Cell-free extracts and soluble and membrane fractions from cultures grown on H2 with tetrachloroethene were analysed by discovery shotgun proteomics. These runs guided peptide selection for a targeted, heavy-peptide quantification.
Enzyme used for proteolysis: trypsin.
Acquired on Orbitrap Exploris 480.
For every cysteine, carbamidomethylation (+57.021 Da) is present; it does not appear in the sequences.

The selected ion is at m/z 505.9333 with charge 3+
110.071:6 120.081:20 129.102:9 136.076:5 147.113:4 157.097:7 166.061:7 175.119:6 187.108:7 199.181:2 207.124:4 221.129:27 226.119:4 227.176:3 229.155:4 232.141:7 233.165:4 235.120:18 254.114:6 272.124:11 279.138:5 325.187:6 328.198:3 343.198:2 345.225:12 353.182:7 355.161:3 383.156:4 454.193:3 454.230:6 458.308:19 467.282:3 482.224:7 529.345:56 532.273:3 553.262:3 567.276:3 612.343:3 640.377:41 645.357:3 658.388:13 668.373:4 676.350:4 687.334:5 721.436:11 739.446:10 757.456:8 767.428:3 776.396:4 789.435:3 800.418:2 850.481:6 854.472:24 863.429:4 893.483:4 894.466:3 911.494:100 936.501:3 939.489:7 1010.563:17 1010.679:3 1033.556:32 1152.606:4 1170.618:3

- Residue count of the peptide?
  Residue count: 13.

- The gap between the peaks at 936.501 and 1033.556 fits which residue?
  The gap comes to 97.055. The residue that fits is proline (P), residue mass 97.053.

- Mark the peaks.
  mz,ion
147.113,y1 +K
676.350,y6
789.435,y7 +L
936.501,y8 +F
1033.556,y9 +P
1170.618,y10 +H
129.102,y1-18
1152.606,y10-18
221.129,a2
687.334,int PFLAEE
110.071,imm H
120.081,imm F

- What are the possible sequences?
  TFPHPFLAEEISK
Reliability: near certain
Close rivals: n/a

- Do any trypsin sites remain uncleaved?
  None present.

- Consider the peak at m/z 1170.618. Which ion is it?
  m/z 1170.618 is labelled y10, which refers to the last 10 residues (HPFLAEEISK), charge 1+.